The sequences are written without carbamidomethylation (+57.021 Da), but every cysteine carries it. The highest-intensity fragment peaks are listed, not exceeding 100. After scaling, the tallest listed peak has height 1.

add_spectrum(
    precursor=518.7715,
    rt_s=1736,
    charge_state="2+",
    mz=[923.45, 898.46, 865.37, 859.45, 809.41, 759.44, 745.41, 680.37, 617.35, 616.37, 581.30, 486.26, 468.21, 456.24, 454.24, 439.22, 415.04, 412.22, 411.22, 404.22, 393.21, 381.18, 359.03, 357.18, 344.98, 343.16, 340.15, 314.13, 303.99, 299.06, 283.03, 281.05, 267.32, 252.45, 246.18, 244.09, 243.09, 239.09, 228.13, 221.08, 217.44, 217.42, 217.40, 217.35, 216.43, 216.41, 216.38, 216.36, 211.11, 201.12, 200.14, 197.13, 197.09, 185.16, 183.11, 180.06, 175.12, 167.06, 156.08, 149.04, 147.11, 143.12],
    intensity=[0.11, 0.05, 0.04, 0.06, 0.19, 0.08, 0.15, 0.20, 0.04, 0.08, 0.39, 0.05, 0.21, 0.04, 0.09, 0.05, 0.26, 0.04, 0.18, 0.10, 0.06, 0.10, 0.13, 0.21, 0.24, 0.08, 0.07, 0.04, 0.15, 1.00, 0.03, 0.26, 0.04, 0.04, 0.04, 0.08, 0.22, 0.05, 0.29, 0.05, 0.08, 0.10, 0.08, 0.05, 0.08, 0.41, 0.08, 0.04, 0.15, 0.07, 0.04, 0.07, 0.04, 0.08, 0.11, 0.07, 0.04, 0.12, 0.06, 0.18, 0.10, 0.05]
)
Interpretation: LNEVLSSM[Oxidation]K
Chance of being right: 99%
Calculated monoisotopic mass: 1035.5270 Da; Observed mass: 1035.528 Da; Order not fixed by the main ion series: S7-M8
Labelled peaks: y1 147.11, y3 381.18, y4 468.21, y5 581.30, y6 680.37, y7 809.41, y8 923.45, b2 228.13, b3 357.18, b4 456.24, y4-CH4SO 404.22, y7-CH4SO 745.41, y8-CH4SO 859.45, b2-NH3 211.11, b3-NH3 340.15, b4-NH3 439.22, a2 200.14, int. NEV 343.16

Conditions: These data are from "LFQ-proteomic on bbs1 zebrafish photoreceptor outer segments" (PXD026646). Source species: Danio rerio. Outer segments isolated from dissected retinae, sucrose gradient enrichment, iST kit digestion (trypsin), iRT spike-in; nanoLC C18 (M-Class) on Q Exactive HF-X, DDA top20 HCD, label-free quantification. Experimental condition: material: photoreceptor outer segments (retina); genotype: wild type sibling; time: adult, 5 months; extract: sucrose gradient enriched outer segments. The protease here was trypsin. Frag. method: HCD.